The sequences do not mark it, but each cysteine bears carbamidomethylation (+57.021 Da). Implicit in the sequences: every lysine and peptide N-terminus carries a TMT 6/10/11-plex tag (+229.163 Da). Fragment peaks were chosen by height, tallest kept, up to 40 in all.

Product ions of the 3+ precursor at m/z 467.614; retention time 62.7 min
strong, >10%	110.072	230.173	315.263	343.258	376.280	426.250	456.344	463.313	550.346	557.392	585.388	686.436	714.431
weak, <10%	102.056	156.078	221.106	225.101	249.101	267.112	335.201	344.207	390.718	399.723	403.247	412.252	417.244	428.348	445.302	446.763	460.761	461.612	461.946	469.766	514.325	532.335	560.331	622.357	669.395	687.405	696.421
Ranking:
1. LLEEHSSK (0.99)
PTMs: only the fixed ones; Chemical formula: C56[13C]8H107N13[15N]2O19; Calculated monoisotopic mass: 1399.8077 Da; Matched intensity: 95%; Protein match: Uncharacterized protein (Dhaf_1215, B8G157); Position in protein: 127-134; Residues whose order the peaks leave open: none
Annotation: 550.346 (y3+); 110.072 (immonium H); 585.388 (b3+); 714.431 (b4+); 463.313 (y2+); 230.173 (tag ion); 456.344 (b2+); 343.258 (b1+); 686.436 (a4+); 376.280 (y1+); 557.392 (a3+); 315.263 (a1+); 426.250 (b5++); 335.201 (y4-H2O++); 461.946 (precursor-H2O+++ 13C); 267.112 (internal EH); 102.056 (immonium E); 532.335 (y3-H2O+); 344.207 (y4++); 461.612 (precursor-H2O+++); 249.101 (internal EH-H2O); 687.405 (y4+); 428.348 (a2+); 225.101 (internal HS); 696.421 (b4-H2O+); 669.395 (y4-H2O+); 469.766 (b6++); 399.723 (y5-H2O++); 460.761 (b6-H2O++); 417.244 (b5-H2O++); 445.302 (y2-H2O+)

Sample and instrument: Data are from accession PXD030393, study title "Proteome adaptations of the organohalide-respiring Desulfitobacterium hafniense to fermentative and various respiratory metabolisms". Species: Desulfitobacterium hafniense DCB-2. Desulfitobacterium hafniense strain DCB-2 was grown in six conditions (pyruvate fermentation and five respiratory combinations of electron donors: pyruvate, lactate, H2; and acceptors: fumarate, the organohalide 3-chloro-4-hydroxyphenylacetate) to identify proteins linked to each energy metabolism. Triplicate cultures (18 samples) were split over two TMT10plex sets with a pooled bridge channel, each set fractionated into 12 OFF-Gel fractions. Experimental condition: strain: DCB-2; material: cells; extract: OFF-Gel peptide fraction; fraction: 05. Digestion of the proteins employed trypsin. Fragment spectra were generated by HCD and measured on Orbitrap Fusion Lumos.